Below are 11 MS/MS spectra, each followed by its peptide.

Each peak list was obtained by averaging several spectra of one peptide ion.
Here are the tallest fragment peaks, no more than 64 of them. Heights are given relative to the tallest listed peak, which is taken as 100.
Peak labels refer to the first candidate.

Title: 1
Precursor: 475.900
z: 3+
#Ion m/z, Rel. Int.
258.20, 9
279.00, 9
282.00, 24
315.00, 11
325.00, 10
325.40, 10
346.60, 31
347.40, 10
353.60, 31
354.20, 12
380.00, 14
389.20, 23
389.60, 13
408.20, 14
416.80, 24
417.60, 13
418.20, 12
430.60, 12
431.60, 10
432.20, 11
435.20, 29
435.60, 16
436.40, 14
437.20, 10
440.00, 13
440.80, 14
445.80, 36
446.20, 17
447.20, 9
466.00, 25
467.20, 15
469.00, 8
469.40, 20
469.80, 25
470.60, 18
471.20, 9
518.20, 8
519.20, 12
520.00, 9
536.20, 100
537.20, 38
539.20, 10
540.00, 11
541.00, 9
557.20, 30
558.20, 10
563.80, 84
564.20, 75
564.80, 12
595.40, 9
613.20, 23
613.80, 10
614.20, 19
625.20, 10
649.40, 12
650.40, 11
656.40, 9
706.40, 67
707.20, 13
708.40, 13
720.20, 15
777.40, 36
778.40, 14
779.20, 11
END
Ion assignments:
* 353.60 = y6^2
* 389.20 = b7^2
* 408.20 = y3
* 435.20 = y7^2
* 445.80 = b8^2
* 518.20 = y4-H2O
* 536.20 = y4
* 537.20 = y4 iso1
* 557.20 = b5
* 558.20 = b5 iso1
* 563.80 = y9^2
* 613.20 = y10^2
* 649.40 = y5
* 706.40 = y6
* 720.20 = b6
* 777.40 = b7
* 778.40 = b7 iso1
Hits:
  LSVPC(cam)YGLQC(cam)TK: very high
Chemical formula: C61H100N16O19S2

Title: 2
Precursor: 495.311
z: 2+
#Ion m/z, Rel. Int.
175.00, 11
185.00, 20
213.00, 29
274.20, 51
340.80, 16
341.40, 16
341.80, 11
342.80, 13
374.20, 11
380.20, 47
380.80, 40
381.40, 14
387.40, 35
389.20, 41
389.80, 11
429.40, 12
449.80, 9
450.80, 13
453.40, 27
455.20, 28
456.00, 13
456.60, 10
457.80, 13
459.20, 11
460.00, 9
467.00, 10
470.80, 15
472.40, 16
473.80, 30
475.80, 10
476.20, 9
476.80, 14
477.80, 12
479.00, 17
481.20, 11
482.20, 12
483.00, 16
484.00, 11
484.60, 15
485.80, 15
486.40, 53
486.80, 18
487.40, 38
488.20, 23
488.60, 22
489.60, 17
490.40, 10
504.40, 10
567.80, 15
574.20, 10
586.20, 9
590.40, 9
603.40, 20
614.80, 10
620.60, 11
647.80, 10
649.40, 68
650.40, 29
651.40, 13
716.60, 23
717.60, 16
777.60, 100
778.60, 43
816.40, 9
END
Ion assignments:
* 175.00 = y1
* 274.20 = y2
* 341.40 = b3
* 387.40 = y3
* 389.20 = y6^2
* 504.40 = b4
* 603.40 = b5
* 649.40 = y5
* 650.40 = y5 iso1
* 716.60 = b6
* 777.60 = y6
* 778.60 = y6 iso1
Hits:
  LVQYVIVR: very high
Chemical formula: C47H80N12O11

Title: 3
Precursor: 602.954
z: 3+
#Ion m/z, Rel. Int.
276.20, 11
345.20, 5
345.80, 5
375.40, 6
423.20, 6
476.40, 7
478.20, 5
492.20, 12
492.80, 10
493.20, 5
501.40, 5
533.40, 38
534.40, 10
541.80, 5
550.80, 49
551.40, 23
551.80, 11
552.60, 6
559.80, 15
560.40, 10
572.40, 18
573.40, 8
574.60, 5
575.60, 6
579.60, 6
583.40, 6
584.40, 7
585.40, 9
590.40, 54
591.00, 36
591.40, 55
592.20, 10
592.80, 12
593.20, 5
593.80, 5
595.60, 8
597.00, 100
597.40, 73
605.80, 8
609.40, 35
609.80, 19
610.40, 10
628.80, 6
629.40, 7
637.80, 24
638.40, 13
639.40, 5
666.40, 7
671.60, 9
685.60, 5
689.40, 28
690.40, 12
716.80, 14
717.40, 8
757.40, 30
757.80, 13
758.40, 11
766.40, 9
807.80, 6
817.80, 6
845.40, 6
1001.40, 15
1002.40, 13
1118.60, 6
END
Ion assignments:
* 276.20 = y2
* 375.40 = y3
* 476.40 = y4
* 501.40 = b10-H2O^2
* 533.40 = y5
* 534.40 = y5 iso1
* 550.80 = b11-H2O^2
* 559.80 = b11^2
* 572.40 = y6-H2O or b5
* 590.40 = y6
* 597.00 = precursor-H2O^3
* 609.40 = b12^2
* 628.80 = b13-H2O^2
* 637.80 = b13^2
* 666.40 = b14^2
* 689.40 = y7
* 690.40 = y7 iso1
* 716.80 = b15^2
* 757.40 = b16-H2O^2 or b7-NH3
* 766.40 = b16^2
* 845.40 = b8
* 1001.40 = b10-H2O
* 1118.60 = b11
Hits:
  LNDNDSDASSVVGGTVTR: very high
Chemical formula: C71H119N23O32

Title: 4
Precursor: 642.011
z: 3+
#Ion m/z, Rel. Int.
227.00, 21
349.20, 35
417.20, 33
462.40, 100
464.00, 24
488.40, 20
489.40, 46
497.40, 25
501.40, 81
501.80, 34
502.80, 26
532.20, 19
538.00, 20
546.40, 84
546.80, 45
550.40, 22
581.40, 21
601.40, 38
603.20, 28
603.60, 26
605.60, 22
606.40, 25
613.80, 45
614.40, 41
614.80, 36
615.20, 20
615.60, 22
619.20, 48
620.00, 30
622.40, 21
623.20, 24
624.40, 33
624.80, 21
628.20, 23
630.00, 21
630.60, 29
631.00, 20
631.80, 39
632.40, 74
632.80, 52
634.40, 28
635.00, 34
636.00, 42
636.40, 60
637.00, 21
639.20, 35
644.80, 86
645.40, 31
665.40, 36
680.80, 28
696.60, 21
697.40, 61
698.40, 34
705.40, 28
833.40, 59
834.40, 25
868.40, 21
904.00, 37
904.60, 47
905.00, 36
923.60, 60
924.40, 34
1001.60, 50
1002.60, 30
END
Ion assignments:
* 462.40 = y9^2
* 497.40 = b5
* 501.40 = b11^2
* 546.40 = y11^2
* 603.20 = b19^3
* 614.40 = b13^2
* 630.60 = y13^2
* 636.40 = precursor-H2O^3
* 665.40 = b7
* 697.40 = y7
* 698.40 = y7 iso1
* 705.40 = y15-H2O^2
* 833.40 = b9
* 834.40 = b9 iso1
* 868.40 = b18^2
* 904.00 = b19^2
* 923.60 = y9
* 924.40 = y9 iso1
* 1001.60 = b11
* 1002.60 = b11 iso1
Hits:
  KAEPAPAPAPAPEPPKADAV: high
Chemical formula: C87H138N22O27

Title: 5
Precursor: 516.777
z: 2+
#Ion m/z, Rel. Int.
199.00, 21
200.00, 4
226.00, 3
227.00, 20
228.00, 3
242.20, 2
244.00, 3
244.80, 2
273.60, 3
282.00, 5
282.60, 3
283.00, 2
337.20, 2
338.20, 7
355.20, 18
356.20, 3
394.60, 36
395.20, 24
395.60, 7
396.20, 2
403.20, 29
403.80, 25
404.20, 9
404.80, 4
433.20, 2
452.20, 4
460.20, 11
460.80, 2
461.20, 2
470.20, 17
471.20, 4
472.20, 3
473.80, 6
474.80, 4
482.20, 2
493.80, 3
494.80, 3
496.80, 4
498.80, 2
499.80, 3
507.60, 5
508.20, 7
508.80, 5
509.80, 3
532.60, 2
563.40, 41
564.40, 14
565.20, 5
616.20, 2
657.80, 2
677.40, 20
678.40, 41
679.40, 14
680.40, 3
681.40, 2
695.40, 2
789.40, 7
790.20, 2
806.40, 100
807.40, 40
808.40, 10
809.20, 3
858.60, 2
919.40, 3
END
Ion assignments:
* 199.00 = a2
* 227.00 = b2
* 337.20 = b3-H2O
* 355.20 = b3
* 356.20 = b3 iso1
* 403.80 = y6^2
* 452.20 = b4-H2O
* 460.20 = y7^2
* 470.20 = b4
* 471.20 = b4 iso1
* 563.40 = y4
* 564.40 = y4 iso1
* 677.40 = b6-H2O
* 678.40 = y5
* 679.40 = y5 iso1
* 695.40 = b6
* 789.40 = y6-NH3
* 806.40 = y6
* 807.40 = y6 iso1
* 858.60 = b7
* 919.40 = y7
Hits:
  IIQDPQYR: very high
Chemical formula: C46H73N13O14

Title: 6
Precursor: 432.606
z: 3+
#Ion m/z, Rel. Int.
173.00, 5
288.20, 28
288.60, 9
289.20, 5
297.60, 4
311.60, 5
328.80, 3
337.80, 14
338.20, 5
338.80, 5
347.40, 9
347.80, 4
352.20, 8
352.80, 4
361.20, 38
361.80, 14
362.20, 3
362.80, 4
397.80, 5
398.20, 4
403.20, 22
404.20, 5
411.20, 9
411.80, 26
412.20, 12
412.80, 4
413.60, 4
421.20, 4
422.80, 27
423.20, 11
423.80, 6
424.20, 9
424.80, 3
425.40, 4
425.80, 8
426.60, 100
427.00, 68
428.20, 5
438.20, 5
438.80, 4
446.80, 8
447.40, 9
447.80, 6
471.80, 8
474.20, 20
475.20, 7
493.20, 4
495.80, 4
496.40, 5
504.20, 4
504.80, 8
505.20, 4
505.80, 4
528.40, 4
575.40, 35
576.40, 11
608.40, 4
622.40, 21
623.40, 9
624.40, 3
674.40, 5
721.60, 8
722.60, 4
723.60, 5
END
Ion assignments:
* 288.20 = y2
* 337.80 = y6^2
* 361.20 = b7^2
* 403.20 = y3
* 404.20 = y3 iso1
* 411.80 = b8^2
* 422.80 = y8^2
* 426.60 = precursor-H2O^3
* 447.40 = b9^2
* 474.20 = y4
* 475.20 = y4 iso1
* 575.40 = y5
* 576.40 = y5 iso1
* 622.40 = b6
* 623.40 = b6 iso1
* 674.40 = y6
* 721.60 = b7
* 722.60 = b7 iso1
Hits:
  IKLPAVVTADLR: very high
Chemical formula: C59H106N16O16

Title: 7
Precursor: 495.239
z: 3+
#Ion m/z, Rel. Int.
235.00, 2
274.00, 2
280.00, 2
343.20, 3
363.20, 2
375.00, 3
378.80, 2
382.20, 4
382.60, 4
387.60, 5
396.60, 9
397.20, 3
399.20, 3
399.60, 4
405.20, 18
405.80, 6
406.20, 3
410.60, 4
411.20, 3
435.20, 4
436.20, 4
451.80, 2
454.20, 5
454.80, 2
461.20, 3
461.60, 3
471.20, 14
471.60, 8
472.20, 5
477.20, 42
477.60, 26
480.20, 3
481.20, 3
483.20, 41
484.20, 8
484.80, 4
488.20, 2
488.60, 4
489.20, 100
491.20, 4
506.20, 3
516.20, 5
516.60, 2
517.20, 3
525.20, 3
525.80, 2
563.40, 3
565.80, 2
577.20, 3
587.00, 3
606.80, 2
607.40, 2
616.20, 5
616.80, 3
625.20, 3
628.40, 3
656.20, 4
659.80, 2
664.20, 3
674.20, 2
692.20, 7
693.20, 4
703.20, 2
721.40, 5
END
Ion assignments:
* 235.00 = b2
* 396.60 = y8^2
* 435.20 = b4
* 506.20 = b5
* 577.20 = y5
* 721.40 = y7
Hits:
  FSTVAGEAGSSDTVR: very high
Chemical formula: C61H98N18O25

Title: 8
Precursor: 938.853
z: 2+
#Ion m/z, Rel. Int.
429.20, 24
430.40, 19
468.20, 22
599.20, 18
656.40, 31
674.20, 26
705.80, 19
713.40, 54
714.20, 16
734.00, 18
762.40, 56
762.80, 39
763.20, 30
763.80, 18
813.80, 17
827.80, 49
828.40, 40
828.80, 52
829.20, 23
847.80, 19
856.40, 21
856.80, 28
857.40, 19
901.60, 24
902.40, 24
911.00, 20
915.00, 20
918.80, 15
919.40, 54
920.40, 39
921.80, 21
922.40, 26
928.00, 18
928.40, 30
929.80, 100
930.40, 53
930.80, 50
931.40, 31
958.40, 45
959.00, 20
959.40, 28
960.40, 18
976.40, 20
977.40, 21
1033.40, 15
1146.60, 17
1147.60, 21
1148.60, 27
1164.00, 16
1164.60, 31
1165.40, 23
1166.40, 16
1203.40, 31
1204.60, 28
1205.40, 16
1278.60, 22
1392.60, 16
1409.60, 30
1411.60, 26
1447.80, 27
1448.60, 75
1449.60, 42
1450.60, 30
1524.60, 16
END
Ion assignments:
* 429.20 = b4
* 468.20 = y5 or b5-H2O
* 599.20 = y6
* 656.40 = y7
* 674.20 = b7
* 713.40 = y8
* 919.40 = b10
* 920.40 = b10 iso1
* 929.80 = precursor-H2O^2
* 958.40 = y11
* 976.40 = b11
* 1033.40 = b12
* 1146.60 = y13 or b13-H2O
* 1164.60 = b13
* 1165.40 = b13 iso1
* 1203.40 = y14
* 1204.60 = y14 iso1
* 1278.60 = b15
* 1409.60 = b16
* 1448.60 = y17
* 1449.60 = y17 iso1
Hits:
  EMPAGGMGGMGGMGGMGGMGF: very high
Chemical formula: C74H117N21O24S6

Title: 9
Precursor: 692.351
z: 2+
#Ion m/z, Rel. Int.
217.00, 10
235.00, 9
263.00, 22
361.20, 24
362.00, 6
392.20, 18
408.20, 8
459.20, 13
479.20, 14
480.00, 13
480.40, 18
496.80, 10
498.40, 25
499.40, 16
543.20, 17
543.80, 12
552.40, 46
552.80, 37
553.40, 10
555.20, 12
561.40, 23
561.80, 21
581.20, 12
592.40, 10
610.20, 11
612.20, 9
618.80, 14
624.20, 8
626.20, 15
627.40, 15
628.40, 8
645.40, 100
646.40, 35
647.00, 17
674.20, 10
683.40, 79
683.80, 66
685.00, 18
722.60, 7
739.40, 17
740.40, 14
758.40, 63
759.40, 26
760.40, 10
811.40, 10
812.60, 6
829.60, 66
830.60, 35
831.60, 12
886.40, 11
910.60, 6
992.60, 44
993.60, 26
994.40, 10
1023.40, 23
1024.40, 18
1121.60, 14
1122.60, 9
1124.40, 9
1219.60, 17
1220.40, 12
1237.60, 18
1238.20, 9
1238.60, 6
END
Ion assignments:
* 235.00 = a2
* 263.00 = b2
* 361.20 = y3
* 392.20 = b3
* 480.40 = y4-H2O
* 496.80 = y8^2
* 498.40 = y4
* 552.40 = y9-H2O^2
* 555.20 = b4
* 561.40 = y9^2
* 618.80 = y10^2
* 626.20 = b5
* 627.40 = y5-H2O
* 628.40 = y5-H2O iso1
* 645.40 = y5
* 646.40 = y5 iso1
* 683.40 = precursor-H2O^2
* 739.40 = b6
* 758.40 = y6
* 759.40 = y6 iso1
* 829.60 = y7
* 830.60 = y7 iso1
* 886.40 = b7
* 992.60 = y8
* 993.60 = y8 iso1
* 1023.40 = b8
* 1024.40 = b8 iso1
* 1121.60 = y9
* 1122.60 = y9 iso1
* 1124.40 = b9
* 1219.60 = b10-H2O or y10-NH3
* 1237.60 = b10
Hits:
  FDEYAIFHTIK: very high
Chemical formula: C67H94N14O18

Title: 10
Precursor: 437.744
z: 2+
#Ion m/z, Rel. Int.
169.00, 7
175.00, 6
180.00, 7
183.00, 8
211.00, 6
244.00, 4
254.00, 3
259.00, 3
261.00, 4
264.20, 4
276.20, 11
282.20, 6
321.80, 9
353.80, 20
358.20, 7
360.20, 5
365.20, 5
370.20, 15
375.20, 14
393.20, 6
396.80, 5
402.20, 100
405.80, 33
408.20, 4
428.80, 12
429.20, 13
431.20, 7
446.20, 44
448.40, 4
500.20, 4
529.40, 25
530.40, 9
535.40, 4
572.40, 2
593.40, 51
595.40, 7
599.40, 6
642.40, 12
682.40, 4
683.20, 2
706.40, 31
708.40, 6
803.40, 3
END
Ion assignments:
* 169.00 = b2
* 175.00 = y1
* 264.20 = b3-H2O
* 276.20 = y2
* 282.20 = b3
* 353.80 = y6^2
* 358.20 = y3-NH3
* 375.20 = y3
* 402.20 = y7^2
* 428.80 = precursor-H2O^2
* 446.20 = y4
* 500.20 = b5
* 593.40 = y5
* 599.40 = b6
* 682.40 = b7-H2O
* 706.40 = y6
* 803.40 = y7
Hits:
  APIM(ox)AVTR: very high
Chemical formula: C37H67N11O11S

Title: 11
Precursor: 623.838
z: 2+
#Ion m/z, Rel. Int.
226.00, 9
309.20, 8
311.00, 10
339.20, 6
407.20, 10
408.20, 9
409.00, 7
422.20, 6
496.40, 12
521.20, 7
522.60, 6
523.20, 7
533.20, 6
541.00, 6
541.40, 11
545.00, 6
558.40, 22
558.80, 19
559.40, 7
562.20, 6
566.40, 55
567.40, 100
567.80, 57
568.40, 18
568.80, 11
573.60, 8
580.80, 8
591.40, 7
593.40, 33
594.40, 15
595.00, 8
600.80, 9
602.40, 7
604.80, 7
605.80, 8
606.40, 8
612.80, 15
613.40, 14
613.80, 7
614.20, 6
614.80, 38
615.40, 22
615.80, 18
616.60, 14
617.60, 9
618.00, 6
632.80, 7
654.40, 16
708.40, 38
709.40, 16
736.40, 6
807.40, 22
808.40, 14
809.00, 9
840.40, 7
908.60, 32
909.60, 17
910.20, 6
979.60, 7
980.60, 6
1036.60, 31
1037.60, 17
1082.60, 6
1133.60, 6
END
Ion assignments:
* 339.20 = b4
* 407.20 = y3
* 422.20 = b5-H2O
* 558.40 = y11-H2O^2
* 567.40 = y11^2
* 593.40 = y5
* 594.40 = y5 iso1
* 614.80 = precursor-H2O^2
* 654.40 = b7
* 708.40 = y6
* 709.40 = y6 iso1
* 807.40 = y7
* 808.40 = y7 iso1
* 840.40 = b9
* 908.60 = y8
* 909.60 = y8 iso1
* 979.60 = y9
* 1036.60 = y10
* 1037.60 = y10 iso1
* 1082.60 = b11-H2O
* 1133.60 = y11
Hits:
  LPGATVDGEFIK: very high
Chemical formula: C57H91N13O18

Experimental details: The material is from Danio rerio. Fragmentation type: CID. Fragment m/z values are accurate only to about 0.5.